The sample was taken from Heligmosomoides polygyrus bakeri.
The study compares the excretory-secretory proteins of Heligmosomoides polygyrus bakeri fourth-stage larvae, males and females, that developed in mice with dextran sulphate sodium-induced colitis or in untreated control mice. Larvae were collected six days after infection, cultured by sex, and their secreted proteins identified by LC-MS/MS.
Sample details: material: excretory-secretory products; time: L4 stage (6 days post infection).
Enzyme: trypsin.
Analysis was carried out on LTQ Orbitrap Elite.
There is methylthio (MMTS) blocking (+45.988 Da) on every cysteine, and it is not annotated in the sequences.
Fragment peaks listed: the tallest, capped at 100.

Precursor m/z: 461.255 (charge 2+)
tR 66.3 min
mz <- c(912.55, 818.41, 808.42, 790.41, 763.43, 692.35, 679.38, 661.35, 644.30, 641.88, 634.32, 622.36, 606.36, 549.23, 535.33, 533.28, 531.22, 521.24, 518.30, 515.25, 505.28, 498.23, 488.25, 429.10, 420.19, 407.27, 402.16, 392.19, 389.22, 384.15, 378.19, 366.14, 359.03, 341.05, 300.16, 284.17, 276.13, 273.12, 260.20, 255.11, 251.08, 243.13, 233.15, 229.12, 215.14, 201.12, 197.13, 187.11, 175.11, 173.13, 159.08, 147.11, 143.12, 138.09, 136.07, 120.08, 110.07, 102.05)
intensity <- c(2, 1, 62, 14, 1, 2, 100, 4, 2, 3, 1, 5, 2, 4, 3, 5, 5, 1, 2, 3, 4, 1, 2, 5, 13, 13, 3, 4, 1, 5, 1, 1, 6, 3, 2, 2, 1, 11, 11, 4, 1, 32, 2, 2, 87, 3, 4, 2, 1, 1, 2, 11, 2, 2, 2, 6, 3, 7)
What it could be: {"LEGSQFLK": "confident, 99%"}
PTMs: none
Chemical formula: C42H68N10O13
Bond coverage: 7 of 7
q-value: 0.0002
Taxon: Heligmosomoides polygyrus
Observed mass: 920.495 Da
Order not fixed by the main ion series: none
Peaks accounted for: {"y(6)": 679.38, "a(2)": 215.14, "y(7)": 808.42, "b(2)": 243.13, "y(7)-H2O": 790.41, "int. GSQF": 420.19, "y(3)": 407.27, "int. GSQ": 273.12, "y(1)": 147.11, "y(2)": 260.20, "imm. E": 102.05, "imm. F": 120.08, "y(5)": 622.36, "int. GSQ-H2O": 255.11, "y(4)": 535.33, "int. EGSQ": 402.16, "y(4)-NH3": 518.30, "b(3)": 300.16, "int. QF": 276.13}